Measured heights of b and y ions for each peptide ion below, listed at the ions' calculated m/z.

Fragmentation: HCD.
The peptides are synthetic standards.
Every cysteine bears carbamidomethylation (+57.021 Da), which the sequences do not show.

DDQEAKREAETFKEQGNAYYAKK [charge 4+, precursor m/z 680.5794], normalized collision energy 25
(787.733,100) "y20^3"
(147.113,89) "y1"
(744.718,85) "y19^3"
(858.402,48) "b22^3"
(830.419,46) "y21^3"
(737.670,39) "b19^3"
(914.473,35) "y8"
(774.868,34) "b13^2"
(710.821,32) "b12^2"
(678.341,30) "y17^3"
(1106.001,30) "b19^2"
(522.241,25) "b9^2"
(275.208,25) "y2"
(774.396,24) "y13^2"
(721.039,23) "y18^3"
(815.703,21) "b21^3"
(743.409,20) "y6"
(1223.051,20) "b21^2"
(231.061,18) "b2"
(521.769,16) "y9^2"
(509.308,16) "y4"
(792.024,16) "b20^3"
(586.763,16) "b10^2"
(359.120,15) "b3"
(683.315,15) "b18^3"
(659.636,15) "b17^3"
(488.162,14) "b4"
(838.918,13) "y14^2"
(857.452,13) "y7"
(346.245,13) "y3"
(637.286,13) "b11^2"
(422.201,13) "b7^2"
(559.929,12) "b14^3"
(874.436,12) "y15^2"
(621.622,12) "b16^3"
(1024.469,11) "b18^2"
(486.723,11) "b8^2"
(1187.533,11) "b20^2"
(602.615,10) "b15^3"

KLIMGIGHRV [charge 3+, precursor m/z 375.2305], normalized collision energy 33
(468.268,100) "y4"
(638.373,34) "y6"
(769.414,26) "y7"
(234.638,26) "y4^2"
(206.127,26) "y3^2"
(411.246,18) "y3"
(543.332,17) "b5"
(355.270,13) "b3"
(385.211,13) "y7^2"
(274.187,13) "y2"
(319.690,9) "y6^2"
(581.352,7) "y5"
(291.180,5) "y5^2"
(242.186,4) "b2"
(441.753,3) "y8^2"
(498.295,2) "y9^2"
(486.311,2) "b4"
(882.498,2) "y8"
(118.086,1) "y1"
(272.170,1) "b5^2"
(357.223,1) "b7^2"
(656.416,1) "b6"

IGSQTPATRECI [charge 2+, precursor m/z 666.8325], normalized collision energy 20
(846.414,100) "y7"
(601.285,27) "b11^2"
(487.251,25) "b5"
(947.461,22) "y8"
(581.780,12) "y10^2"
(386.203,10) "b4"
(610.290,10) "y11^2"
(678.324,7) "y5"
(292.133,7) "y2"
(577.276,6) "y4"
(1041.532,5) "b10"
(538.264,4) "y9^2"
(1219.574,3) "y11"
(655.341,3) "b7"
(171.113,3) "b2"
(912.490,3) "b9"
(749.361,3) "y6"
(258.145,2) "b3"
(421.175,2) "y3"
(756.389,2) "b8"
(1075.520,2) "y9"
(423.711,2) "y7^2"
(474.234,2) "y8^2"
(521.270,1) "b10^2"
(1162.552,1) "y10"
(584.304,1) "b6"
(1201.563,1) "b11"